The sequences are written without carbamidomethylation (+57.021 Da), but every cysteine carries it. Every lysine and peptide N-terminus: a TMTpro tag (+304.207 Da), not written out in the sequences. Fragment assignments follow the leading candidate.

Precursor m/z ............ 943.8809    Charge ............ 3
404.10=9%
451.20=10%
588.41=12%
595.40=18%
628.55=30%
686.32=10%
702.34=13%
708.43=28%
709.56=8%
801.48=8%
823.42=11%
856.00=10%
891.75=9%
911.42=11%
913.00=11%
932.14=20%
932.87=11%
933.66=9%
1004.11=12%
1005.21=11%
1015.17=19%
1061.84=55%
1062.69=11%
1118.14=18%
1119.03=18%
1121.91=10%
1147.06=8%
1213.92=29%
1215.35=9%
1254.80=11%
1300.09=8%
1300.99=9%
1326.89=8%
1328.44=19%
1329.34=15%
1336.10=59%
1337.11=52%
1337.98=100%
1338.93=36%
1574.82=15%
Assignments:
* 451.20 = y1
* 595.40 = y3
* 708.43 = y4
* 823.42 = y5
* 628.55 = y6++
* 856.00 = y10++
* 891.75 = y11++
* 1015.17 = y13++
* 1121.91 = y15++
* 1213.92 = y17++
* 588.41 = b3
* 702.34 = b4
* 801.48 = b5
* 1574.82 = b12
* 1004.11 = b13++
* 1061.84 = b14++
* 1118.14 = b15++
* 1147.06 = b16++
* 709.56 = y4 13C
Peptide call: VALNVSCANLLDKDIGSK
P(correct): 99%
Competing matches: none close
Mods: only the fixed ones
Chemical formula: C105[13C]21H216N26[15N]6O37S
Calculated monoisotopic mass: 2828.6252 Da
Precursor error: -1.5 ppm
Bonds covered: 12 of 17
From protein: Copine-3 (CPNE3, O75131)
Organism: Homo sapiens
Stretches of unproven order: A2-L3, S6-C7, N9-D12

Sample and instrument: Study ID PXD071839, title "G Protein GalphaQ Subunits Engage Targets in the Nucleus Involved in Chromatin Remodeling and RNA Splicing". Taxon: Homo sapiens. Biotin labeling (500 µM, 1 h), streptavidin pulldown, on-bead trypsin digestion, TMT10plex labeling, high-pH reversed-phase fractionation into 8 fractions; nano-LC C18 on Orbitrap Fusion with multinotch SPS-MS3; Proteome Discoverer 2.4. Sample conditions: strain: HEK293A; material: cells; extract: streptavidin pulldown of biotinylated proteins; multiplexed conditions: Galphaq(Q209L)-TurboID, Galphaq(wild type)-TurboID, TurboID-CaaX control. Digestion protease: trypsin. Spectra were recorded on Orbitrap Fusion using CID fragmentation. Low-resolution MS/MS; allow 0.5 m/z on fragment masses.